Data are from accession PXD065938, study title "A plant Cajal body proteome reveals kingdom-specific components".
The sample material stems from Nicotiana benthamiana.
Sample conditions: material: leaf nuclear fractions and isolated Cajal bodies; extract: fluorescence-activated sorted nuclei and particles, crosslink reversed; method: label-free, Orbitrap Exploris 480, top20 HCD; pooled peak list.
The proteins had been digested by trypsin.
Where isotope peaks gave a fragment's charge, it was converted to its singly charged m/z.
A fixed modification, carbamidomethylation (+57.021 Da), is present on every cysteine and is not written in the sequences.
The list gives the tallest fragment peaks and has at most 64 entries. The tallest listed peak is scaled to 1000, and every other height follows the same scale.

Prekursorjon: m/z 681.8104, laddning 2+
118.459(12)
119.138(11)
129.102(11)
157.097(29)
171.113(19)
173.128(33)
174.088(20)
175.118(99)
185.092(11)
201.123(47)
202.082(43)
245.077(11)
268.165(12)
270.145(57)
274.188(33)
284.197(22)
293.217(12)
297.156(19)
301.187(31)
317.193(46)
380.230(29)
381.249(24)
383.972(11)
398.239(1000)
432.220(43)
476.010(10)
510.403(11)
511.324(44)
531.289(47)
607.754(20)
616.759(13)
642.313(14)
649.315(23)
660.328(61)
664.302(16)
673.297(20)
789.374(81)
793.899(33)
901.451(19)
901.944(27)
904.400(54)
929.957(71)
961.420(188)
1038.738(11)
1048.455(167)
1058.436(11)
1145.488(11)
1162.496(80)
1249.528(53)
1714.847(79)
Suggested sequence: LSNSGDEEVDAAR (confidence 0.99)
Chemical formula: C53H87N17O25; Monoisotopic mass: 1361.6059 Da; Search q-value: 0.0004; Neutral mass: 1361.606 Da
Fragment ions:
173.13 → a2
175.12 → y1
201.12 → b2
297.16 → b3-H2O
317.19 → y3
432.22 → y4
531.29 → y5
616.76 → y12-NH3++
660.33 → y6
673.30 → prec-NH3++
789.37 → y7
904.40 → y8
961.42 → y9
1048.46 → y10
1162.50 → y11
1249.53 → y12